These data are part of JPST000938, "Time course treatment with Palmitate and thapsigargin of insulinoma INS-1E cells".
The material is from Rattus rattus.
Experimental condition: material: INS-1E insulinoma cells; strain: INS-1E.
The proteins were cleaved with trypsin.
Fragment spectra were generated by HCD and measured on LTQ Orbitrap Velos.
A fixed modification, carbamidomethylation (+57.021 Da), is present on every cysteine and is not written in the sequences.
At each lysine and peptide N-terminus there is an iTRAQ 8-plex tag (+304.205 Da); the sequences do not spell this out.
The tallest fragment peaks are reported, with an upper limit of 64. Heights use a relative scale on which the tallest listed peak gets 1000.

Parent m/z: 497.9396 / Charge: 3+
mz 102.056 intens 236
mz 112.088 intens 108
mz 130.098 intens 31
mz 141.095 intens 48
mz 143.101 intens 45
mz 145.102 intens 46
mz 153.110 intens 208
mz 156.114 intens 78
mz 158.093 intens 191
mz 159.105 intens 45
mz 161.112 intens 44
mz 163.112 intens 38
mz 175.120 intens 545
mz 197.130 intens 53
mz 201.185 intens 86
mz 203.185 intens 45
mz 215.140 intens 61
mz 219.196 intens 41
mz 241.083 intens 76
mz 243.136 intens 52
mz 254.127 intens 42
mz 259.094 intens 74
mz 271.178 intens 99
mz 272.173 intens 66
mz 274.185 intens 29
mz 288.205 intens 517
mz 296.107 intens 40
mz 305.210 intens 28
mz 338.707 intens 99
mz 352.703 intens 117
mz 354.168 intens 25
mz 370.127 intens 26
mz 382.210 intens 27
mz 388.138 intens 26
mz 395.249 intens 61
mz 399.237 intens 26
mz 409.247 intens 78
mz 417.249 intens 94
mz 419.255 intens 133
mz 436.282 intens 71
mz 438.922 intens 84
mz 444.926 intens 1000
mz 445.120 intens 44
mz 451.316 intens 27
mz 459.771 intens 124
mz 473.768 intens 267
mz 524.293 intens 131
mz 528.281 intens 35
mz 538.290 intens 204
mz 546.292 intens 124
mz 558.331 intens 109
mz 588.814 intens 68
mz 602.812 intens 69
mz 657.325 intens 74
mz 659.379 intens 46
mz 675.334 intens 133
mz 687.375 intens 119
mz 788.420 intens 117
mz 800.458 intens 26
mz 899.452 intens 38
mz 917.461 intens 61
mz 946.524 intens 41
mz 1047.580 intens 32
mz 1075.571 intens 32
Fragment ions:
ion	m/z
immonium E	102.056
immonium R-NH3	112.088
y1-NH3	158.093
y1	175.120
internal EL-CO	215.140
internal EE-H2O	241.083
internal EL	243.136
internal EE	259.094
y2-NH3	271.178
y2	288.205
whole tag	305.210
b3++	352.703
internal EEE-H2O	370.127
internal EEE	388.138
y3-H2O	399.237
b4++	409.247
y3	417.249
b1	419.255
b5++	473.768
y4-H2O	528.281
b6++	538.290
y4	546.292
b2-NH3	558.331
b7++	602.812
y5-H2O	657.325
y5	675.334
b3-NH3	687.375
y6	788.420
b4-NH3	800.458
y7-H2O	899.452
y7	917.461
b5	946.524
a6	1047.580
b6	1075.571
Peptide call: NRELEEELR
ID confidence: 99%
Not ruled out: none in contention
Modifications: only the fixed ones
Elemental formula: C55[13C]7H106N19[15N]O22
Matched intensity: 59%
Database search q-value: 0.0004
Protein: C-Jun-amino-terminal kinase-interacting protein 4 (Spag9, A0A0G2K6E8)
Location: 470-478
Measured neutral mass: 1490.797 Da